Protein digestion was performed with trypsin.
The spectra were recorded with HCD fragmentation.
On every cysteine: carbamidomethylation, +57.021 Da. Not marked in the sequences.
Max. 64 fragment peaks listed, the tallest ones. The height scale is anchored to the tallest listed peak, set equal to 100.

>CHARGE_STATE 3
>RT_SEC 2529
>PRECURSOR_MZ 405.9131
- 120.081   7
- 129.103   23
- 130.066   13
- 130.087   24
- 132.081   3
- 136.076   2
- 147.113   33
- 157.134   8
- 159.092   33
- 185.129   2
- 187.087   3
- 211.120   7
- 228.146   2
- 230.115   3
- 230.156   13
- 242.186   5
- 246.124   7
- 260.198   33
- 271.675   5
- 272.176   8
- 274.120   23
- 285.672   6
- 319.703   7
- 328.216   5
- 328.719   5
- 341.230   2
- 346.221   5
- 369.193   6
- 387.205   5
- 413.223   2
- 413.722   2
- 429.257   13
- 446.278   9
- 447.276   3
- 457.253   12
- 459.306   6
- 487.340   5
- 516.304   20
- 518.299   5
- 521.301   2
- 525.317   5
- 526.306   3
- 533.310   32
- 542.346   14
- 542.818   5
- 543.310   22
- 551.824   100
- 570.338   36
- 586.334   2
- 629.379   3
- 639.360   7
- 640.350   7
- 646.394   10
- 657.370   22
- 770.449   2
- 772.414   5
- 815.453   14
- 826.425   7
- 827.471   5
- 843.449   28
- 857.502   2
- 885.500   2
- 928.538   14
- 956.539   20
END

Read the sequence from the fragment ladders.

Given a precursor m/z of 405.9131 and a charge of 3+, the neutral mass equals 1214.717 Da.

y ions, from the C-terminus, starting at water plus a proton (19.018):
y1 147.113: +128.095 = K
y2 260.198: +113.085 = L/I
y3 446.278: +186.080 = W
y4 533.310: +87.032 = S
y5 646.394: +113.084 = L/I
From the last y ion up to MH+: 569.33 = an unassigned stretch

Beginning at a proton (1.007), read the b ions from the N-terminus:
b2 185.129: +184.122 = possibly A + L/I (order not shown)
b3 341.230: +156.101 = R
b5 570.338: +229.108 = possibly Q + T (order not shown)
b7 770.449: +200.111 = possibly L/I + S, or T + V (order not shown)
b8 956.539: +186.090 = W
From the final b ion to the whole peptide (MH+ minus water): 241.18 = possibly K + L/I (order not shown)

The steps fix (184.122 Da)R(229.108 Da)LSWLK, where a mass stands for residues that they leave open. Leu and Ile weigh the same, so both are written L.

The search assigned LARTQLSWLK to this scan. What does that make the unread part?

184.122: LA, 184.121 by calculation
229.108: TQ, 229.106 by calculation
Total: 1214.714 Da calculated, 1214.717 Da from the precursor.

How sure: confident
Ions assigned: 129.103 is y1-H2O, 130.087 is y1-NH3, 147.113 is y1, 157.134 is a2, 159.092 is imm. W, 185.129 is b2, 228.146 is internal-AR, 230.115 is internal-TQ, 242.186 is y2-H2O, 246.124 is internal-SW-CO, 260.198 is y2, 274.120 is internal-SW, 285.672 is b5(2+), 341.230 is b3, 369.193 is internal-LSW-H2O, 387.205 is internal-LSW, 446.278 is y3, 457.253 is internal-ARTQ, 516.304 is y8(2+), 526.306 is b9-H2O(2+), 533.310 is y4, 542.346 is a5, 542.818 is y9-H2O(2+), 543.310 is y9-NH3(2+), 551.824 is y9(2+), 570.338 is b5, 646.394 is y5, 770.449 is b7, 928.538 is a8, 956.539 is b8